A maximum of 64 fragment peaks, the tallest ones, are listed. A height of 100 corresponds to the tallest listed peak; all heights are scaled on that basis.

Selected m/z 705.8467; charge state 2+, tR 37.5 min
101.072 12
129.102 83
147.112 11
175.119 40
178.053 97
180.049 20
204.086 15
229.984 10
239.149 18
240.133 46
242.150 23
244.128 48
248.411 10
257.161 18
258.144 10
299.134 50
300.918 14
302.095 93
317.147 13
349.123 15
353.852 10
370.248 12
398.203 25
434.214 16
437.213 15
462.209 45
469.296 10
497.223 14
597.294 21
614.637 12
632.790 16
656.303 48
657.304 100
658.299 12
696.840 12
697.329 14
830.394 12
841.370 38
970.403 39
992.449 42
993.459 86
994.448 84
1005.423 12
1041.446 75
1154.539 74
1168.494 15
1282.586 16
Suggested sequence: KQIAETTSDFDR (very high)
Modified residues: none; Formula: C59H95N17O23; Precursor error: +0.1 ppm; Bonds covered: 7 of 11; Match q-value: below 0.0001; Observed mass: 1409.679 Da
Annotation:
- y_1, 175.119
- y_3, 437.213
- y_7, 841.370
- y_8, 970.403
- y_9, 1041.446
- y_10, 1154.539
- y_11, 1282.586
- b_2, 257.161
- b_3, 370.248
- y_11-H2O++, 632.790
- b_2-H2O, 239.149
- b_2-NH3, 240.133
- p-H2O++, 696.840
- p-NH3++, 697.329
- Q immonium, 101.072

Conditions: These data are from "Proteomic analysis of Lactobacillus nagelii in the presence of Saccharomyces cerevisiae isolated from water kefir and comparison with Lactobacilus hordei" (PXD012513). Recorded for this sample: organism: Liquorilactobacillus hordei; strain: TMW 1.1822; material: whole culture cells; treatment: none (single culture); time: 10 hour; medium: water kefir medium. Digestion of the proteins employed trypsin. Instrument: Q Exactive HF, HCD.